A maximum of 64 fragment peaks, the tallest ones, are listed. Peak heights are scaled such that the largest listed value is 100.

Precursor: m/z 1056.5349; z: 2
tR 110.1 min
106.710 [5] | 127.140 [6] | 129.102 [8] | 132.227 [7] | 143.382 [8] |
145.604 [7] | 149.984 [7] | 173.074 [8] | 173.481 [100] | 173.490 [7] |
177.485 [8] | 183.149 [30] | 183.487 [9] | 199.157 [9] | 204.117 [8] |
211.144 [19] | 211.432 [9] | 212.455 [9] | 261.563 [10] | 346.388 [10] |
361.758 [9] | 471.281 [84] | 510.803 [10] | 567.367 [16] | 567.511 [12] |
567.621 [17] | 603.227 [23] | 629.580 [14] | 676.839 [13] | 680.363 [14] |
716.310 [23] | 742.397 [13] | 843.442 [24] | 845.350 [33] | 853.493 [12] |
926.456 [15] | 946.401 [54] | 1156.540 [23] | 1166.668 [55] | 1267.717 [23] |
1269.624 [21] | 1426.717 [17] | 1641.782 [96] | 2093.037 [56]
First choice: [+42.0106]-SDKDDIETPLLTEAAPILE
P(correct): 98%
Mods: acetylation on the N-terminus
Backbone bonds with an ion: 9 of 18
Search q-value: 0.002
Neutral mass: 2111.055 Da
Assigned peaks: 183.149 internal PL-CO | 211.144 internal PL | 471.281 y4 | 603.227 b5 | 676.839 b12-H2O^2+ | 716.310 b6 | 742.397 y7 | 843.442 y8 | 845.350 b7 | 926.456 b17^2+ | 946.401 b8 | 1156.540 b10 | 1166.668 y11 | 1267.717 y12 | 1269.624 b11 | 1641.782 b15

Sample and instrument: Species sampled: Homo sapiens. Experimental condition: run type: fraction series; strain: SK-N-MC expressing HLA-A*02:01; material: cells; health: Ewing sarcoma; treatment: untreated; extract: HLA class I peptides (bb7.2 immunoprecipitation); fraction: 6. Keep in mind that nobody digested this sample with a protease before measuring it. For these measurements the instrument was Orbitrap Fusion.